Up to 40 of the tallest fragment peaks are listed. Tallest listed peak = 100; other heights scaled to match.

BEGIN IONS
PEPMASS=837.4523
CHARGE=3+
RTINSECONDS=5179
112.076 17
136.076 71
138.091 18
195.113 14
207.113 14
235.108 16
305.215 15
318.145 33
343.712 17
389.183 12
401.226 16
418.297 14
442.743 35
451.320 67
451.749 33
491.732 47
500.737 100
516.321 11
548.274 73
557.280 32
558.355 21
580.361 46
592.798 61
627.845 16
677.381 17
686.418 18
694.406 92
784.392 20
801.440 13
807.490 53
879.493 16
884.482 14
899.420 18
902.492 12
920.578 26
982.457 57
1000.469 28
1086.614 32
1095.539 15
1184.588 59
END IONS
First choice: [TMTpro]-IS[Phospho]AQDTLAYATALLNEK[TMTpro]
ID confidence: almost certain
Chemical formula: C96[13C]14H183N22[15N]4O37P; Backbone bonds with an ion: 10 of 16; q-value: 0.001; Taxon: Homo sapiens
Peak assignments: [(136.076, "immonium Y"), (207.113, "int(AY-CO)"), (235.108, "int(AY)"), (305.215, "intact tag"), (418.297, "b1"), (451.320, "y1"), (558.355, "b3-H3PO4"), (580.361, "y2"), (677.381, "y3-NH3"), (686.418, "b4-H3PO4"), (694.406, "y3"), (784.392, "b4"), (801.440, "b5-H3PO4"), (807.490, "y4"), (899.420, "b5"), (902.492, "b6-H3PO4"), (920.578, "y5"), (982.457, "b6-H2O"), (1000.469, "b6"), (1086.614, "b8-H3PO4"), (1095.539, "b7-H2O"), (1184.588, "b8")]

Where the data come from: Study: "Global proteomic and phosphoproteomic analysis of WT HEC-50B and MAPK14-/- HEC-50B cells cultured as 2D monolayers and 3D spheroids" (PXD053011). Sample from Homo sapiens. The peptides result from digestion with trypsin. The fragmentation method was HCD, and the measurements were made on Orbitrap Exploris 480.